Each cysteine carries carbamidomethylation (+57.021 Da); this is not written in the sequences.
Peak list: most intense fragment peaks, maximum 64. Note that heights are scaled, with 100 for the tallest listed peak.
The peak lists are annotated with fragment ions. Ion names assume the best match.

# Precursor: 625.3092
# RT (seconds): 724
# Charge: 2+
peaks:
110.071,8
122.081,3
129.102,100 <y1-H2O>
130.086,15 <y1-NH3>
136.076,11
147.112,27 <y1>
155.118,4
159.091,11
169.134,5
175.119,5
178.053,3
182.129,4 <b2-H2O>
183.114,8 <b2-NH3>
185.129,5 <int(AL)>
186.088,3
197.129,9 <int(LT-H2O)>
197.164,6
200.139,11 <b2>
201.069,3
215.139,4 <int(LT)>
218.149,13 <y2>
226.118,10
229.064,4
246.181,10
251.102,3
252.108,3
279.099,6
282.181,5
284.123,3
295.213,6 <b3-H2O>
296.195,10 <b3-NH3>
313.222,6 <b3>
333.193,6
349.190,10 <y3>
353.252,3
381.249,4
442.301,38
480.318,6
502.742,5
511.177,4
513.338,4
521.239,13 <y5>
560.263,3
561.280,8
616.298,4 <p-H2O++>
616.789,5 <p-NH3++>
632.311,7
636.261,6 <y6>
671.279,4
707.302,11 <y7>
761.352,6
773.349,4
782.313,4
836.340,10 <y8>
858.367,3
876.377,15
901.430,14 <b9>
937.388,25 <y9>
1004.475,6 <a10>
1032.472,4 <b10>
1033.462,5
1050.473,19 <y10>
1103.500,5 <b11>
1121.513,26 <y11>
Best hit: KALTEADGDMAK (confident, 99%)
Modifications: none | Chemical formula: C51H88N14O20S | Theoretical neutral mass: 1248.6020 Da | Explained intensity: 61% | Cleavages seen: 10 of 11 | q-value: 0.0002 | Order not fixed by the main ion series: G8-D9

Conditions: Experimental condition: organism: human gut metagenome; material: feces (ex vivo cultured gut microbiota). Proteolytic enzyme: trypsin. Instrument = Orbitrap Exploris 480; fragmentation = HCD.